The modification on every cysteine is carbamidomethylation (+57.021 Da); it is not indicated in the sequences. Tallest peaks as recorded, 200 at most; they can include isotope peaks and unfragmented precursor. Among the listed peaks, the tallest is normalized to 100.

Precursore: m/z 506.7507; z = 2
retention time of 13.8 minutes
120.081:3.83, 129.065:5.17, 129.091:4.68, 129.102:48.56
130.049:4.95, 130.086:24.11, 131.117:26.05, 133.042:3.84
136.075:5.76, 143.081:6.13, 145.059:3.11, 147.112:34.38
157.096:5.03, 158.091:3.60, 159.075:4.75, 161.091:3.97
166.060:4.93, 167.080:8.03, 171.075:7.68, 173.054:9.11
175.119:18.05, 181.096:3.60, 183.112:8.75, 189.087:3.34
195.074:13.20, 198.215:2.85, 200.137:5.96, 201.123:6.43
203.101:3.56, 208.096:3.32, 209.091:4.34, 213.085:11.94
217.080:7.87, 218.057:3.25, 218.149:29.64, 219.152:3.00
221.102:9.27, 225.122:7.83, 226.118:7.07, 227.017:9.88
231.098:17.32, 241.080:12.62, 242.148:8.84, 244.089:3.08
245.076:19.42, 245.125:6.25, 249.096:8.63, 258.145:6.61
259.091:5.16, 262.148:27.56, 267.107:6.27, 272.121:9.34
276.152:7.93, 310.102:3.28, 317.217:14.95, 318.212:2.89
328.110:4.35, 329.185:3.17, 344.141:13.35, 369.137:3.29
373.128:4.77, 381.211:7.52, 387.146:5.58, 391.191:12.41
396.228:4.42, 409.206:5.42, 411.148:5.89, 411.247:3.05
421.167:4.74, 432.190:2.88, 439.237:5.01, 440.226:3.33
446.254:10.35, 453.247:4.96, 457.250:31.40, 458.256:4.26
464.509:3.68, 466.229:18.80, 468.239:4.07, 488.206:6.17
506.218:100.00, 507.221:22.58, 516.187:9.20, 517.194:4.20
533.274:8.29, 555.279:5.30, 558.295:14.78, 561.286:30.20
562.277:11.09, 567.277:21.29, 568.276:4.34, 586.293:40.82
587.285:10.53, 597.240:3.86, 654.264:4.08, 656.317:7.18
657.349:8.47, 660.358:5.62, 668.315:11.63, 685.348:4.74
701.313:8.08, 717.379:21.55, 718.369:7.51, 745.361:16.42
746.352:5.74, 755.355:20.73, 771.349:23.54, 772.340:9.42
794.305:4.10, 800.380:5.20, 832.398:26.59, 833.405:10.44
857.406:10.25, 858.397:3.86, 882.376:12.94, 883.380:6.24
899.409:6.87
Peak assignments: {"147.112": "y1", "218.149": "y2", "381.211": "y3", "468.239": "y4", "555.279": "y5", "656.317": "y6", "771.349": "y7", "899.409": "y8", "242.148": "b2", "129.102": "y1-H2O", "130.086": "y1-NH3", "200.137": "y2-H2O", "201.123": "y2-NH3", "882.376": "y8-NH3", "225.122": "b2-NH3", "329.185": "a3", "136.075": "immonium Y", "219.152": "y2 13C", "883.380": "y8-NH3 13C"}
Sequence: LQDTSSYAK - 99%
Chemical formula: C43H69N11O17 | Calculated mass: 1011.4873 Da | Explained intensity: 20% | Bond coverage: 8 of 8 | Organism: Homo sapiens | Measured neutral mass: 1011.487 Da
Likely also present: RKGDEVDGVDEVAK [z=3] - y3 317.217, b4 457.250, y5 561.286, b5 586.293, y6 660.358, y7 717.379, y8 832.398, b8 857.406

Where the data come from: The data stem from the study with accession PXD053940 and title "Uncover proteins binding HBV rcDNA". The sample was sourced from Homo sapiens. The sample: strain: HepG2-NTCP-K7; material: cell extract; time: 5 min; extract: streptavidin bead pull-down, urea elution. The digestion used trypsin. MS/MS on Orbitrap Exploris 480, fragmentation by HCD.